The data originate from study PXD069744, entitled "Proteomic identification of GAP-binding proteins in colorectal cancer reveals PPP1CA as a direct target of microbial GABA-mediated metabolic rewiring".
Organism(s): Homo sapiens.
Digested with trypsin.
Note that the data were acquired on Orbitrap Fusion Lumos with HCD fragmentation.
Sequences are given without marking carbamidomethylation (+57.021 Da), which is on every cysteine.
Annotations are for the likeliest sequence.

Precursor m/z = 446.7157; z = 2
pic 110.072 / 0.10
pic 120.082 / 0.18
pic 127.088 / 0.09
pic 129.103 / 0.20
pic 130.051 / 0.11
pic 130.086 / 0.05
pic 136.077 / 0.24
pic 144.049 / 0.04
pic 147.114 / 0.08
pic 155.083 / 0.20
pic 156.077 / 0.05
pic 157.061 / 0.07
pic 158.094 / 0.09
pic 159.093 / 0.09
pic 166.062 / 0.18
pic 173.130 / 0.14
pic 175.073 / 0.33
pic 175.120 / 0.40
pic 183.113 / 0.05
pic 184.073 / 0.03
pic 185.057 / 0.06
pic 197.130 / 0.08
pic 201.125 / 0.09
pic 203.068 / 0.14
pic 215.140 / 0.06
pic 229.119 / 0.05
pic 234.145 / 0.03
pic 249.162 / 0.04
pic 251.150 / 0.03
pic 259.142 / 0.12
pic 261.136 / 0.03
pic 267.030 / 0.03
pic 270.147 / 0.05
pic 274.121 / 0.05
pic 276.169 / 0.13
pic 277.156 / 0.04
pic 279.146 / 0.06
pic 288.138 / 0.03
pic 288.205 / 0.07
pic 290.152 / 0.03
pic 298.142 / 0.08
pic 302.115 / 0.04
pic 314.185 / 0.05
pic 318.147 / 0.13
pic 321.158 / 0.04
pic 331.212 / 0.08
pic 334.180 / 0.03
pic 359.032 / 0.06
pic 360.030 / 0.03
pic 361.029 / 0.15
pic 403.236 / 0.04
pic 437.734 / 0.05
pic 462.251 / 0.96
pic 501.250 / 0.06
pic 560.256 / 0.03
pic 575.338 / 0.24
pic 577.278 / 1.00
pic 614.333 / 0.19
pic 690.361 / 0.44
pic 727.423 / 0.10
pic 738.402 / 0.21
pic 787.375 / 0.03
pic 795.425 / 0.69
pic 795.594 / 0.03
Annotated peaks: 577.278 (y(4)); 462.251 (y(3)); 690.361 (y(5)); 175.120 (y(1)); 175.073 (a(2)); 203.068 (b(2)); 173.130 (int(SL-CO)); 276.169 (y(2)); 259.142 (y(2)-NH3); 201.125 (int(SL)); 159.093 (imm(W)); 158.094 (y(1)-NH3); 298.142 (b(3)-H2O); 185.057 (b(2)-H2O); 274.121 (int(DW-CO)); 183.113 (int(SL-H2O)); 229.119 (int(LD)); 302.115 (int(DW)); 560.256 (y(4)-NH3); 288.138 (int(WT))
Putative IDs:
* DSLDWTR (prob. 0.99)
Theoretical neutral mass: 891.4086 Da; Precursor mass error: +9.2 ppm; Explained intensity: 50%; Protein match: Bifunctional arginine demethylase and lysyl-hydroxylase JMJD6 (JMJD6, Q6NYC1); Protein positions: 22-28